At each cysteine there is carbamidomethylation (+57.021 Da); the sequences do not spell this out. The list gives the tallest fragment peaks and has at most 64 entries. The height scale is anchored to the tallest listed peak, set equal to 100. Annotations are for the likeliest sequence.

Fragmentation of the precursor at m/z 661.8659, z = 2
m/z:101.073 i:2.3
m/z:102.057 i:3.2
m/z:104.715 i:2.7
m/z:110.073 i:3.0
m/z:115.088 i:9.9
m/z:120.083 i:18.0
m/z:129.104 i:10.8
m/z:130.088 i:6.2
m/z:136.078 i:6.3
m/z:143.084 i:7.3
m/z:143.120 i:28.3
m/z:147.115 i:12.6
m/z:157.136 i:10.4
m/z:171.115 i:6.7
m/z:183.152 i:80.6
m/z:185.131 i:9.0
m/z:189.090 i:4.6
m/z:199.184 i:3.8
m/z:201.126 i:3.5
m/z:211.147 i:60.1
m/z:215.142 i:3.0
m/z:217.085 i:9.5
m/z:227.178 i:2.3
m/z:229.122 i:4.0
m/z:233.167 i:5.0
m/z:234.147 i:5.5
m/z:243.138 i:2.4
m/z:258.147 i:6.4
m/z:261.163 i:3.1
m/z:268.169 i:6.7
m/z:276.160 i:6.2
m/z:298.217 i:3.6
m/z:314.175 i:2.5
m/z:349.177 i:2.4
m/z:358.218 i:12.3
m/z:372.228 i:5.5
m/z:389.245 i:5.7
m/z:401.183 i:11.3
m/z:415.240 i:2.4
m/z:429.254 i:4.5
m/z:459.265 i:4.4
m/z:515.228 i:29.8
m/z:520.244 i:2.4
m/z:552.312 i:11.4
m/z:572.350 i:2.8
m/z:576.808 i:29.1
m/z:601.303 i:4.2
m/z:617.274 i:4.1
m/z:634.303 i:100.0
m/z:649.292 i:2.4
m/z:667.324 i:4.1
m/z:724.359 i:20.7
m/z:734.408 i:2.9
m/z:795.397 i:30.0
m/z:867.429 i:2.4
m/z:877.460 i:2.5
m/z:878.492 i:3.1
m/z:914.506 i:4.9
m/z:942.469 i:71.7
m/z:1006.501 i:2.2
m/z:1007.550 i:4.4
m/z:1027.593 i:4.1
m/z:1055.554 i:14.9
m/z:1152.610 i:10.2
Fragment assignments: 147.115: y(1) | 276.160: y(2) | 389.245: y(3) | 552.312: y(4) | 724.359: y(6) | 795.397: y(7) | 942.469: y(8) | 1055.554: y(9) | 1152.610: y(10) | 576.808: y(10) 2+ | 171.115: b(2) | 268.169: b(3) | 129.104: y(1)-H2O | 130.088: y(1)-NH3 | 258.147: y(2)-H2O | 143.120: a(2) | 358.218: internal PLF | 429.254: internal PLFA | 601.303: internal PLFAGD | 102.057: E immonium | 120.083: F immonium | 136.078: Y immonium
Sequence: GIPLFAGDYLEK, 99%
PTMs: none
Molecular formula: C63H95N13O18
Calculated monoisotopic mass: 1321.6918 Da
Bond coverage: 9 of 11
Taxon: Carnobacterium maltaromaticum

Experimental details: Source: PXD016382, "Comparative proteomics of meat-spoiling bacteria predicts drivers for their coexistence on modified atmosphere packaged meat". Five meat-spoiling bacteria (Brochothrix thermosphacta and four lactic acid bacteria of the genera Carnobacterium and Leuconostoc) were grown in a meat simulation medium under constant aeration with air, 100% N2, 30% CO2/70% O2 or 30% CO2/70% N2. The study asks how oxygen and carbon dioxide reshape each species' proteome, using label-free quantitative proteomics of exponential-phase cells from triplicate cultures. Sample conditions: material: bacterial cells; medium: meat simulation medium; time: exponential growth phase. The proteins were cleaved with trypsin. The measurements used Q Exactive HF-X as the mass spectrometer and HCD for fragmentation.